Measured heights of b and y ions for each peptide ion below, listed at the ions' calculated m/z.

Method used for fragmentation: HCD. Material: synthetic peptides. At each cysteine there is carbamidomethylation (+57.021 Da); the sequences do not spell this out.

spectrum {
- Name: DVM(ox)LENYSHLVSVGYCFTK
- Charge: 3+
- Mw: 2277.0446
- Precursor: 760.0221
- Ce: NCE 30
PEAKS
147.113:26 y1
215.103:53 b2
248.160:21 y2
362.138:85 b3
395.229:26 y3
475.222:10 b4
555.260:21 y4
699.348:10 y12^2
718.323:10 y5
775.344:74 y6
837.901:26 y14^2
874.413:23 y7
902.422:50 y15^2
958.964:68 y16^2
961.445:100 y8
1032.482:27 y17^2
1060.513:69 y9
1173.597:27 y10
1310.656:6 y11
}

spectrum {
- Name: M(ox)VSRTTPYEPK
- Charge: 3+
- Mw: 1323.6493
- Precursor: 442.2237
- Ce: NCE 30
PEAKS
147.113:13 y1
244.166:100 y2
247.111:1 b2
296.150:5 b5^2
317.166:16 y5^2
346.673:2 b6^2
373.208:3 y3
490.244:1 b4
496.264:1 y8^2
536.271:10 y4
539.780:37 y9^2
589.314:14 y10^2
591.292:4 b5
633.324:40 y5
692.340:9 b6
952.456:1 b8
}

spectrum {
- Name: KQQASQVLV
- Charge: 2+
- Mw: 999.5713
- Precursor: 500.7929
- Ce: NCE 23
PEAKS
118.086:8 y1
231.170:28 y2
330.239:2 y3
336.177:8 b6^2
385.219:2 b3
385.711:38 b7^2
442.253:15 b8^2
456.257:3 b4
543.289:2 b5
671.347:30 b6
770.416:100 b7
883.500:19 b8
}

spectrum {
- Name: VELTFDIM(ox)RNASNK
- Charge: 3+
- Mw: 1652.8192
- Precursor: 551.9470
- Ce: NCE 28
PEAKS
147.113:5 y1
229.118:60 b2
261.156:3 y2
342.202:5 b3
348.188:3 y3
419.225:1 y4
443.250:2 b4
475.248:6 y8^2
532.761:7 y9^2
533.268:4 y5
606.296:22 y10^2
656.819:46 y11^2
689.369:1 y6
705.345:3 b6
713.361:100 y12^2
777.883:31 y13^2
836.404:1 y7
949.488:1 y8
1064.515:1 y9
}

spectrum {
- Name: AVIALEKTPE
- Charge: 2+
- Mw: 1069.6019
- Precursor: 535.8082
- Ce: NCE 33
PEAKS
148.060:2 y1
171.113:75 b2
245.113:100 y2
284.197:53 b3
346.161:24 y3
355.234:31 b4
358.695:9 y6^2
394.213:1 y7^2
450.755:6 y8^2
468.318:6 b5
474.256:17 y4
597.361:4 b6
603.298:21 y5
716.383:28 y6
725.456:1 b7
787.420:30 y7
826.503:12 b8
900.504:8 y8
}

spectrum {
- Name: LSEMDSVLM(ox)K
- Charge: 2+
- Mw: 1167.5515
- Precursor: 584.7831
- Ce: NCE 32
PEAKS
147.113:22 y1
201.123:79 b2
294.148:75 y2
330.166:32 b3
354.683:2 y6^2
407.232:83 y3
420.204:4 y7^2
461.206:3 b4
506.301:23 y4
528.241:4 y9^2
576.233:4 b5
593.333:65 y5
708.360:98 y6
762.334:7 b7
839.400:89 y7
968.443:74 y8
1055.475:100 y9
}

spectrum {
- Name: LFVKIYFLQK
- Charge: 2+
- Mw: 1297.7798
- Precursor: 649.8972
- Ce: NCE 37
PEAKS
147.113:36 y1
261.160:100 b2
275.171:22 y2
360.228:10 b3
388.255:23 y3
470.287:12 y7^2
488.323:7 b4
519.821:4 y8^2
535.324:28 y4
593.355:4 y9^2
601.407:18 b5
698.387:42 y5
764.471:19 b6
811.471:40 y6
911.539:16 b7
939.566:36 y7
1024.623:2 b8
1185.703:4 y9
}

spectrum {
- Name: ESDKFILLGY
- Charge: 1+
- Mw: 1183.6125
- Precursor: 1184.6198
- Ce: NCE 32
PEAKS
332.109:6 b3
352.187:3 y3
460.204:31 b4
465.271:2 y4
607.272:84 b5
720.356:100 b6
833.440:65 b7
853.518:2 y7
946.524:33 b8
1003.546:7 b9
}

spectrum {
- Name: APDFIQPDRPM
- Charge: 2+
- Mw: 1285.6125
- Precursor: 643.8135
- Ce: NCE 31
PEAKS
150.058:5 y1
169.097:9 b2
247.111:9 y2
284.124:25 b3
431.193:32 b4
518.239:3 y4
520.762:2 b9^2
544.277:15 b5
608.295:32 y10^2
615.292:100 y5
672.335:11 b6
743.350:50 y6
856.435:28 y7
1003.503:12 y8
1040.516:2 b9
1118.530:17 y9
1215.583:1 y10
}

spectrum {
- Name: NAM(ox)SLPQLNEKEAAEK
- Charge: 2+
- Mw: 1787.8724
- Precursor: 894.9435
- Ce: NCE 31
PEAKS
147.113:2 y1
186.087:6 b2
276.155:4 y2
333.123:14 b3
347.193:4 y3
418.230:5 y4
420.155:16 b4
533.239:6 b5
547.272:4 y5
628.828:16 y11^2
675.367:5 y6
685.370:3 y12^2
728.886:1 y13^2
802.403:6 y14^2
804.410:2 y7
918.453:8 y8
1031.537:8 y9
1159.595:1 y10
1256.648:100 y11
1369.732:5 y12
1456.764:7 y13
}

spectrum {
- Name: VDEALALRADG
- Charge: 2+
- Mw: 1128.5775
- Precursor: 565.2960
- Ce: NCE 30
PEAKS
191.066:3 y2
215.103:54 b2
301.666:1 y6^2
344.145:30 b3
358.208:2 y7^2
415.182:22 b4
418.204:21 y4
528.266:6 b5
531.289:41 y5
599.304:4 b6
602.326:100 y6
712.388:1 b7
715.410:75 y7
786.447:49 y8
868.489:5 b8
915.489:39 y9
939.526:1 b9
1030.516:31 y10
}

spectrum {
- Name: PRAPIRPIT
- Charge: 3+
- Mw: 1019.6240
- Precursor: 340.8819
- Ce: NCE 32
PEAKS
120.066:70 y1
127.584:4 b2^2
163.103:8 b3^2
211.629:5 b4^2
233.150:2 y2
254.161:72 b2
268.171:2 b5^2
325.198:54 b3
330.202:4 y3
346.222:100 b6^2
394.748:80 b7^2
422.251:6 b4
451.290:15 b8^2
462.293:4 y8^2
486.303:31 y4
535.335:25 b5
599.388:10 y5
691.436:3 b6
696.440:3 y6
788.489:6 b7
}

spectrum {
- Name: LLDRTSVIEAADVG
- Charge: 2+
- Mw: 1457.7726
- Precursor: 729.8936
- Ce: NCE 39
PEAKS
175.108:18 y2
227.175:8 b2
342.202:3 b3
393.229:4 b7^2
449.771:3 b8^2
498.303:11 b4
514.293:13 b9^2
559.296:2 y11^2
599.351:2 b5
686.383:25 b6
785.452:100 b7
898.536:62 b8
1027.578:67 b9
1098.615:17 b10
1169.652:4 b11
1284.679:66 b12
}